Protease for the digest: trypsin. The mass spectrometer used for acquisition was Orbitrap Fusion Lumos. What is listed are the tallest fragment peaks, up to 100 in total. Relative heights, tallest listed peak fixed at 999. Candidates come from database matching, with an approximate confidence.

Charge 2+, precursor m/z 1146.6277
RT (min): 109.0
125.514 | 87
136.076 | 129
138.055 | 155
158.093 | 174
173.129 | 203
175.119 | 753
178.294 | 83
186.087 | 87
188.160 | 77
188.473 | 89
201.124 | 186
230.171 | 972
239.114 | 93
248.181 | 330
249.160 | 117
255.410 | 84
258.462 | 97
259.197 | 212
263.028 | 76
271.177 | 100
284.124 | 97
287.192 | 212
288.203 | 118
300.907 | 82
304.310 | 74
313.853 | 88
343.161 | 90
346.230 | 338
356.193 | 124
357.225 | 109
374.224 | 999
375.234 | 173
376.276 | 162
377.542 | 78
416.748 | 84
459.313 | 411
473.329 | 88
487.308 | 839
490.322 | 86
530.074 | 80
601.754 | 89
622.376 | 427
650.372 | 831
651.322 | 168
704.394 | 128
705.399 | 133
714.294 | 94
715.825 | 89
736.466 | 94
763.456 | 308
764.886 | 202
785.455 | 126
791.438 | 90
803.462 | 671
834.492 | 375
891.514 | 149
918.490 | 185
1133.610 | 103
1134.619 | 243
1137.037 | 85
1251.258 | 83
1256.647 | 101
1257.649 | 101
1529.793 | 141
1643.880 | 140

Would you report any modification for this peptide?
Yes. On the peptide: a TMT 6/10/11-plex tag on the N-terminus.

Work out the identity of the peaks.
y1 at 175.119, y2 at 288.203, y3 at 375.234, y6 at 704.394, y7 at 803.462, y8 at 918.490, y14 at 1529.793, b1 at 287.192, b2 at 374.224, b3 at 487.308, b4 at 650.372, b5 at 763.456, b6 at 834.492, b7 at 891.514, b9 at 1133.610, y1-NH3 at 158.093, y2-NH3 at 271.177, y3-H2O at 357.225, y7-H2O at 785.455, y11-NH3 at 1256.647, a1 at 259.197, a2 at 346.230, a3 at 459.313, a4 at 622.376, internal SI-CO at 173.129, internal GQ at 186.087, internal SI at 201.124, internal QDV at 343.161, internal QNL at 356.193, immonium Y at 136.076, intact tag at 230.171, y11-NH3 isotope at 1257.649

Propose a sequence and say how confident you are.
[+229.1629]-GSIYLAGQNLQDVSLESLR
Confidence in the match: very strong